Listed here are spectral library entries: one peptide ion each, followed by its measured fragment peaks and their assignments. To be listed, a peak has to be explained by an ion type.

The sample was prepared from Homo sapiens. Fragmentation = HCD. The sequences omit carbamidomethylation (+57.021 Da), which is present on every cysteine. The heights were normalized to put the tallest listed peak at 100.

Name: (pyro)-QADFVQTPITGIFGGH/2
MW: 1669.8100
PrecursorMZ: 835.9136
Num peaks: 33
101.071 5 imm Q
110.071 8 imm H
120.081 100 imm F
156.077 23 y1
183.077 5 b2
183.149 11 internal PI-CO
200.139 4 internal VQ-CO
211.144 9 internal PI
212.103 8 internal QT-H2O
228.134 8 internal VQ
230.113 6 internal QT
235.107 8 internal DF-CO
263.102 3 internal DF
270.120 17 y3
272.159 4 internal ITG
294.180 3 internal TPI-H2O
298.103 18 b3
312.191 4 internal TPI
329.182 4 internal VQT
369.213 7 internal PITG
445.171 33 b4
482.296 5 internal PITGI
516.243 11 a5
530.272 5 y5
544.239 8 b5
587.293 13 y6
688.340 18 y7
801.428 3 y8
880.466 3 y9-H2O
898.476 31 y9
999.527 9 y10
1109.578 3 y11-H2O
1110.561 8 y11-NH3
Confidence: high

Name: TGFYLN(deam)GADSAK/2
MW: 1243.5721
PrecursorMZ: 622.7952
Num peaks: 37
86.097 8 imm L/I
88.040 1 imm D
101.072 3 internal GA-CO
120.081 100 imm F
129.066 4 internal GA
129.102 10 y1-H2O
130.087 5 y1-NH3
131.082 4 a2
136.076 25 imm Y
147.113 9 y1
159.077 13 b2
201.124 2 y2-NH3
218.150 2 y2
244.093 2 internal N(deam)GA
249.160 5 internal YL-CO
277.155 2 internal YL
283.144 14 internal FY-CO
288.134 2 b3-H2O
305.182 9 y3
306.145 36 b3
311.139 6 internal FY
359.120 2 internal N(deam)GAD
368.161 3 internal GFY
420.210 4 y4
441.213 6 a4
469.209 5 b4
491.246 2 y5
548.268 15 y6
645.281 3 y7-H2O
646.269 4 y7-NH3
663.295 56 y7
758.368 4 y8-H2O
776.379 40 y8
921.432 2 y9-H2O
939.442 22 y9
1086.511 4 y10
1143.532 2 y11
Confidence: high

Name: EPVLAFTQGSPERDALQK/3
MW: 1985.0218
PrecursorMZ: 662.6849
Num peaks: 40
101.071 4 imm Q
120.081 27 imm F
129.103 29 y1-H2O
130.087 22 y1-NH3
147.113 26 y1
185.166 23 internal VL-CO
199.108 6 a2
209.093 17 b2-H2O
213.160 16 internal VL
219.113 6 internal AF
227.104 4 b2
230.114 5 internal TQ
242.150 12 internal LQ
249.124 5 internal FT
257.160 4 y2-H2O
258.146 15 y2-NH3
275.172 15 y2
308.161 15 b3-H2O
421.245 39 b4-H2O
459.294 13 y4
478.761 7 y8^2
492.282 17 b5-H2O
550.786 11 y10^2
606.313 5 y11-NH3^2
614.817 12 y11^2
656.335 5 y12-H2O^2
665.343 44 y12^2
729.876 4 y13-H2O^2
730.377 5 y13-NH3^2
738.879 67 y13^2
739.377 88 y13^2 13C
765.891 5 y14-NH3^2
774.400 70 y14^2
774.899 100 y14^2 13C
830.937 23 y15^2
831.443 38 y15^2 13C
880.463 7 y16^2
880.972 11 y16^2 13C
956.503 16 y8
1100.567 15 y10
Confidence: high

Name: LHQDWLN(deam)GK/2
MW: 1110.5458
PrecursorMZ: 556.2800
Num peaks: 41
84.081 18 imm K-NH3
86.097 24 imm L/I
101.108 4 imm K
110.072 40 imm H
129.102 24 y1-H2O
130.086 10 y1-NH3
147.113 15 y1
159.092 5 imm W
186.124 8 y2-H2O
187.108 4 y2-NH3
204.134 72 y2
223.155 31 a2
244.093 4 internal QD
251.150 100 b2
266.125 9 internal HQ
301.151 8 y5-NH3^2
302.112 2 internal DW
319.161 62 y3
362.183 2 b3-NH3
379.208 15 b3
381.151 5 internal HQD
414.234 4 y4-H2O
430.173 10 internal QDW
432.245 11 y4
490.732 9 y8-H2O^2
494.236 11 b4
499.738 45 y8^2
543.256 4 internal QDWL
547.274 3 prec-H2O^2
547.770 4 prec-NH3^2
567.231 3 internal HQDW
618.326 12 y5
652.321 6 a5
680.315 12 b5
733.352 12 y6
793.400 6 b6
843.401 12 y7-H2O
844.387 19 y7-NH3
861.411 26 y7
908.424 5 b7
998.469 3 y8
Confidence: high